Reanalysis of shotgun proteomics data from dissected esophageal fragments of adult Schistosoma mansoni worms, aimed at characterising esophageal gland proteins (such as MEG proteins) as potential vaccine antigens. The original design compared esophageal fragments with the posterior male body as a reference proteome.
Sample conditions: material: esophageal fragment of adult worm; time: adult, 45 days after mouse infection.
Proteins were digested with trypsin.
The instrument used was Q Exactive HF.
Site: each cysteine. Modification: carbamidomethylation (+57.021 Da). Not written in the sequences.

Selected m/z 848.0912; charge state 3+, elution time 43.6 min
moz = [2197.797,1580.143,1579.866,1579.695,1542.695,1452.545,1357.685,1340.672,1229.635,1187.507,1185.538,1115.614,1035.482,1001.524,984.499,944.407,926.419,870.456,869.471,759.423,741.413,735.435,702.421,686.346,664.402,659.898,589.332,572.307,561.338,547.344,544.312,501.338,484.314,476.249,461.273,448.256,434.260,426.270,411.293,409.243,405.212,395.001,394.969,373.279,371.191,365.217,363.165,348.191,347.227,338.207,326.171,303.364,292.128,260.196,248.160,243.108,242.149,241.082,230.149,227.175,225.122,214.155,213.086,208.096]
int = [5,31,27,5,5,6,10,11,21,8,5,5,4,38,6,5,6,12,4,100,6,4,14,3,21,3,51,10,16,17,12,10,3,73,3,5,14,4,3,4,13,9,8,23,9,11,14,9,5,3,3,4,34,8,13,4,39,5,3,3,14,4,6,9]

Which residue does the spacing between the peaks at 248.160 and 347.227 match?
Taking the difference yields 99.067, in agreement with valine (V), residue mass 99.068.

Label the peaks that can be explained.
a2 214.155; b2-NH3 225.122; y2-H2O 230.149; b2 242.149; y2 248.160; int. PDL 326.171; y3 347.227; b3 371.191; y4 434.260; y5 547.344; y7-H2O 741.413; y7 759.423; y8-H2O 869.471; y8-NH3 870.456; y9-NH3 984.499; y9 1001.524; y11 1229.635; y12-NH3 1340.672; y12 1357.685

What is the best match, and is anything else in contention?
LQEETNNDKIQDINQPDLSVTK (confident)